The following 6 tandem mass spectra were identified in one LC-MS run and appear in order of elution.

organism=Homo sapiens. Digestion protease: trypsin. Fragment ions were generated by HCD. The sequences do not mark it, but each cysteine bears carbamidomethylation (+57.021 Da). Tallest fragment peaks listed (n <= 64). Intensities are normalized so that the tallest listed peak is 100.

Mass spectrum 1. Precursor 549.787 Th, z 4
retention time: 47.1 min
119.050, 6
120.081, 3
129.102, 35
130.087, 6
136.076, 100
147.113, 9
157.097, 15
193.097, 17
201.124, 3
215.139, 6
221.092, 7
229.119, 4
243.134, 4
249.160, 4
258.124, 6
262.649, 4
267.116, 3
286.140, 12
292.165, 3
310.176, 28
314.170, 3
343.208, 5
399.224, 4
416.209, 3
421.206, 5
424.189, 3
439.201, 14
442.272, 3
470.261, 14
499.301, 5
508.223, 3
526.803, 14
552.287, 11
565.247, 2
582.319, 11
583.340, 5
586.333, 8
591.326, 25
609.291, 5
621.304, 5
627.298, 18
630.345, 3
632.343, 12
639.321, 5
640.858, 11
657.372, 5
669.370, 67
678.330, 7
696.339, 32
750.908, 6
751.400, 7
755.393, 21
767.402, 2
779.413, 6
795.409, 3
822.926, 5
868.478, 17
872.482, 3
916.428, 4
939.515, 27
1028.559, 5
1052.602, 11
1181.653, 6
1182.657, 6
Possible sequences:
1. KM[Oxidation]YLSGYGVELAIKSTEYK | secure, 99%
Modified residues: oxidation on M2; Matched intensity: 89%; Protein: UDP-glucose:glycoprotein glucosyltransferase 2 (UGGT2, Q9NYU1); Observed mass: 2195.119 Da
Explained peaks: 129.10 -> y1-H2O, 130.09 -> y1-NH3, 136.08 -> Y immonium, 147.11 -> y1, 157.10 -> int GV, 193.10 -> int GY-CO, 201.12 -> int LS, 215.14 -> int EL-CO, 221.09 -> int GY, 229.12 -> int VE, 243.13 -> int EL, 258.12 -> b2-H2O, 286.14 -> int GVE, 292.17 -> y2-H2O, 310.18 -> y2, 314.17 -> int ELA, 399.22 -> int GVEL, 421.21 -> y3-H2O, 424.19 -> int M[Oxidation]YL, 439.20 -> b3, 470.26 -> y8^2, 526.80 -> y9^2, 552.29 -> b4, 582.32 -> y10-H2O^2, 591.33 -> y10^2, 609.29 -> y5-H2O, 621.30 -> b5-H2O, 627.30 -> y5, 632.34 -> y11-NH3^2, 639.32 -> b5, 640.86 -> y11^2, 669.37 -> y12^2, 678.33 -> b6-H2O, 696.34 -> b6, 750.91 -> y13^2, 755.39 -> y6, 779.41 -> y14^2, 795.41 -> b7-CH4SO, 822.93 -> y15^2, 868.48 -> y7, 916.43 -> b8, 939.52 -> y8, 1052.60 -> y9, 1181.65 -> y10, 1182.66 -> y10 isotope

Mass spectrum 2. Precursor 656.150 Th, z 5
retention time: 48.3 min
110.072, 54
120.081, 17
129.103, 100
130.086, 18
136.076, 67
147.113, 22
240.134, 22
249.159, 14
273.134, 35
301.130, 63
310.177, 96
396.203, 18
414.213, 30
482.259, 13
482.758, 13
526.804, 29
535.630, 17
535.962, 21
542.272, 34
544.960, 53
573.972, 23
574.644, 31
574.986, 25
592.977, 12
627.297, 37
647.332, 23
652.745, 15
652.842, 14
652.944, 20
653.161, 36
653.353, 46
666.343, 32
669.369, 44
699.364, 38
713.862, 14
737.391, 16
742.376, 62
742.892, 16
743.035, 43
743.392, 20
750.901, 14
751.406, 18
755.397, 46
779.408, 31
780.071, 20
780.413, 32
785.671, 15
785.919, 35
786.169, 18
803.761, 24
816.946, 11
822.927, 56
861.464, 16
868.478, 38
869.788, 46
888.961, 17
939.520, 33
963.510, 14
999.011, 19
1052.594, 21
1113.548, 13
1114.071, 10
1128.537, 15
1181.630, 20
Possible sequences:
1. HYIQKPSSRKMYLSGYGVELAIKSTEYK | secure, 99%
Modified residues: none; Matched intensity: 72%; Protein: UDP-glucose:glycoprotein glucosyltransferase 2 (UGGT2, Q9NYU1); Observed mass: 3275.714 Da
Explained peaks: 110.07 -> H immonium, 129.10 -> y1-H2O, 130.09 -> y1-NH3, 136.08 -> Y immonium, 147.11 -> y1, 273.13 -> a2, 301.13 -> b2, 310.18 -> y2, 396.20 -> b3-H2O, 414.21 -> b3, 526.80 -> y9^2, 542.27 -> b4, 544.96 -> b13^3, 573.97 -> b14^3, 592.98 -> b15^3, 627.30 -> y5, 647.33 -> b16^3, 652.75 -> precursor-NH3^5, 652.94 -> precursor-NH3^5 isotope, 666.34 -> b17^3, 669.37 -> y12^2, 699.36 -> b18^3, 737.39 -> y6-H2O, 742.38 -> b19^3, 750.90 -> y13^2, 751.41 -> y13^2 isotope, 755.40 -> y6, 779.41 -> y14^2, 780.07 -> b20^3, 803.76 -> b21^3, 816.95 -> b13^2, 822.93 -> y15^2, 868.48 -> y7, 869.79 -> y23^3, 888.96 -> b15^2, 939.52 -> y8, 999.01 -> b17^2, 1052.59 -> y9, 1181.63 -> y10

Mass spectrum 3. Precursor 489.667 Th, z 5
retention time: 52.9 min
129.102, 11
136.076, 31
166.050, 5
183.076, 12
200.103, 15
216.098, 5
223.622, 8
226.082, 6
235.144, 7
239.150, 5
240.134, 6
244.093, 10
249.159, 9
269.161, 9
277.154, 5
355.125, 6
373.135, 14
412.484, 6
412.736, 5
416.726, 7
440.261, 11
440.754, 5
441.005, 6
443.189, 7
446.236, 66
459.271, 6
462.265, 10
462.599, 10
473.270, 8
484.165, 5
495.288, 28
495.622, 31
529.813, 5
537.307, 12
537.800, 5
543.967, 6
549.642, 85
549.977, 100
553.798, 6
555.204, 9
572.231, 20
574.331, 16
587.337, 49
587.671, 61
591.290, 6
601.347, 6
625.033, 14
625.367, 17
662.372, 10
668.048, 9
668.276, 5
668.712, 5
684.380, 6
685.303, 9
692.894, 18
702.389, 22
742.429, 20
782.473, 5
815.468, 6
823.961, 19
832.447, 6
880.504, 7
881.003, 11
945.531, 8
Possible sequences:
1. AQNEEILYVLRHYIQKPSSR | secure, 99%
Modified residues: none; Matched intensity: 80%; Protein: UDP-glucose:glycoprotein glucosyltransferase 2 (UGGT2, Q9NYU1); Observed mass: 2443.299 Da
Explained peaks: 136.08 -> Y immonium, 183.08 -> b2-NH3, 200.10 -> b2, 216.10 -> int NE-CO, 223.62 -> y4^2, 226.08 -> int NE-H2O, 244.09 -> int NE, 249.16 -> int LY-CO, 277.15 -> int LY, 355.13 -> int NEE-H2O, 373.14 -> int NEE, 443.19 -> b4, 446.24 -> y4, 462.27 -> y11^3, 462.60 -> y11^3 isotope, 495.29 -> y12^3, 495.62 -> y12^3 isotope, 549.64 -> y13^3, 549.98 -> y13^3 isotope, 555.20 -> b5-NH3, 572.23 -> b5, 574.33 -> y5, 587.34 -> y14^3, 587.67 -> y14^3 isotope, 625.03 -> y15^3, 625.37 -> y15^3 isotope, 668.05 -> y16^3, 684.38 -> y6-H2O, 692.89 -> y11^2, 702.39 -> y6, 742.43 -> y12^2, 815.47 -> y7, 823.96 -> y13^2, 880.50 -> y14^2, 881.00 -> y14^2 isotope

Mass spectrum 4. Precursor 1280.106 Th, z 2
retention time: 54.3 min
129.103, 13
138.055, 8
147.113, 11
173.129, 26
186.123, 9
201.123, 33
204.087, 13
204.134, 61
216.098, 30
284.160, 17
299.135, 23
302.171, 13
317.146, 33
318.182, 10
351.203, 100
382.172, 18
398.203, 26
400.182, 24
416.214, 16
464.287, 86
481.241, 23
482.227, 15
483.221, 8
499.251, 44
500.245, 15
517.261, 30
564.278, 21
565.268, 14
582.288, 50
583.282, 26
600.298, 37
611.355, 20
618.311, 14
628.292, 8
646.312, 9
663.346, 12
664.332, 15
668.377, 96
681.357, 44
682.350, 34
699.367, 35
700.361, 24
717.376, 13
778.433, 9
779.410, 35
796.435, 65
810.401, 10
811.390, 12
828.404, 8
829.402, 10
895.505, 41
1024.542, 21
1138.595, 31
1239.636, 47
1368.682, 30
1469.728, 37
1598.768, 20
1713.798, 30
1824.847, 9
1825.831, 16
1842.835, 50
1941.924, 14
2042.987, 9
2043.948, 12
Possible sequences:
1. TVTNTTVEDETETNEVQGFLFGK | secure, 99%
Modified residues: none; Matched intensity: 72%; Protein: UDP-glucose:glycoprotein glucosyltransferase 2 (UGGT2, Q9NYU1); Observed mass: 2558.197 Da
Explained peaks: 129.10 -> y1-H2O, 147.11 -> y1, 173.13 -> a2, 186.12 -> y2-H2O, 201.12 -> b2, 204.13 -> y2, 216.10 -> int TN, 284.16 -> b3-H2O, 299.14 -> int TNT-H2O, 302.17 -> b3, 317.15 -> int TNT, 318.18 -> int GFL, 351.20 -> y3, 398.20 -> b4-H2O, 416.21 -> b4, 464.29 -> y4, 499.25 -> b5-H2O, 517.26 -> b5, 600.30 -> b6-H2O, 611.36 -> y5, 618.31 -> b6, 668.38 -> y6, 699.37 -> b7-H2O, 717.38 -> b7, 779.41 -> y7-NH3, 796.44 -> y7, 828.40 -> b8-H2O, 895.51 -> y8, 1024.54 -> y9, 1138.60 -> y10, 1239.64 -> y11, 1368.68 -> y12, 1469.73 -> y13, 1598.77 -> y14, 1713.80 -> y15, 1842.84 -> y16, 1941.92 -> y17

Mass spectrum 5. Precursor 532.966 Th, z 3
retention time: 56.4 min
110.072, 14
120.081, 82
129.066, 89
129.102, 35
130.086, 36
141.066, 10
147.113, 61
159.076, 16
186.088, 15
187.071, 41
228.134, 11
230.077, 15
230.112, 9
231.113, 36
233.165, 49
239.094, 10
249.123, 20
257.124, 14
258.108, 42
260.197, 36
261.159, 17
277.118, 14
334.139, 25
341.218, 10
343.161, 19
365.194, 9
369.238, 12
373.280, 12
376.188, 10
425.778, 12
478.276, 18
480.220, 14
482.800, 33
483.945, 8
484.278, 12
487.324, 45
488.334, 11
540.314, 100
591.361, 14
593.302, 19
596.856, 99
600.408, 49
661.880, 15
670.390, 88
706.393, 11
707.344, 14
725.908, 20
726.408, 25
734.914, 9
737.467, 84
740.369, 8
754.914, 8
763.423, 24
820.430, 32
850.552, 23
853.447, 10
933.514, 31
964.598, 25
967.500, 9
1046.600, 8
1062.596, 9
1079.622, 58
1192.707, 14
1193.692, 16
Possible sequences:
1. AGQ[Deamidated]FLDNLHINLLK | probable, 95%
Modified residues: deamidation on Q3; Matched intensity: 83%; Protein: UDP-glucose:glycoprotein glucosyltransferase 2 (UGGT2, Q9NYU1); Observed mass: 1595.876 Da
Explained peaks: 110.07 -> H immonium, 120.08 -> F immonium, 129.07 -> b2, 129.10 -> y1-H2O, 130.09 -> y1-NH3, 147.11 -> y1, 159.08 -> int GQ[Deamidated]-CO, 187.07 -> int GQ[Deamidated], 228.13 -> int NL, 230.08 -> int DN, 230.11 -> a3, 233.17 -> int FL-CO, 249.12 -> int Q[Deamidated]F-CO, 258.11 -> b3, 260.20 -> y2, 261.16 -> int FL, 277.12 -> int Q[Deamidated]F, 334.14 -> int GQ[Deamidated]F, 341.22 -> int INL, 343.16 -> int LDN, 365.19 -> int NLH, 369.24 -> y6^2, 373.28 -> y3, 376.19 -> int FLD, 425.78 -> y7^2, 478.28 -> int NLHI, 480.22 -> int DNLH, 482.80 -> y8^2, 487.32 -> y4, 540.31 -> y9^2, 596.86 -> y10^2, 600.41 -> y5, 661.88 -> y11-NH3^2, 670.39 -> y11^2, 725.91 -> y12-H2O^2, 726.41 -> y12-H2O^2 isotope, 734.91 -> y12^2, 737.47 -> y6, 754.91 -> y13-NH3^2, 763.42 -> y13^2, 850.55 -> y7, 964.60 -> y8, 1062.60 -> y9-NH3, 1079.62 -> y9, 1192.71 -> y10

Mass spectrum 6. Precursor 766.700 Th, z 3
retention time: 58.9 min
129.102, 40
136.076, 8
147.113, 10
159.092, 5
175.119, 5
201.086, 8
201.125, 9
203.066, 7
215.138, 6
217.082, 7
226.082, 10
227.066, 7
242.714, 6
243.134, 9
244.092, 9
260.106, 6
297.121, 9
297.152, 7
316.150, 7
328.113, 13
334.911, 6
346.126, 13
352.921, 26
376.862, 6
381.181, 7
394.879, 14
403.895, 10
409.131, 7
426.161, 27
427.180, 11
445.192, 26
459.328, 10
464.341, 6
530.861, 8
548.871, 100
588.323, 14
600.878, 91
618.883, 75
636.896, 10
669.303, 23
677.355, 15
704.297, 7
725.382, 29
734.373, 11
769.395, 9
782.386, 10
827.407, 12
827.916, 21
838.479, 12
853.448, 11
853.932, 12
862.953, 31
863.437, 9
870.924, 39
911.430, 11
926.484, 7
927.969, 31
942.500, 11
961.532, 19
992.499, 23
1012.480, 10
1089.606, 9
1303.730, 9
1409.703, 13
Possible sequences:
1. ENAEISWDQ[Deamidated]SAEVLHNWIR | probable, 95%
2. ENAEISWDQSAEVLHNWIR as its M+1 isotope | outside chance, 5%
The 1 Da shift has two readings: isotope or deamidation.
Modified residues: deamidation on Q9; Matched intensity: 21%; Protein: Mitochondrial 10-formyltetrahydrofolate dehydrogenase (ALDH1L2, Q3SY69); Observed mass: 2297.078 Da
Explained peaks (top candidate): 159.09 -> W immonium, 175.12 -> y1, 226.08 -> b2-H2O, 227.07 -> b2-NH3, 244.09 -> b2, 297.12 -> b3-H2O, 426.16 -> b4-H2O, 588.32 -> y4, 677.36 -> y11^2, 725.38 -> y5, 827.92 -> y13^2, 838.48 -> y6, 927.97 -> y15^2, 992.50 -> y16^2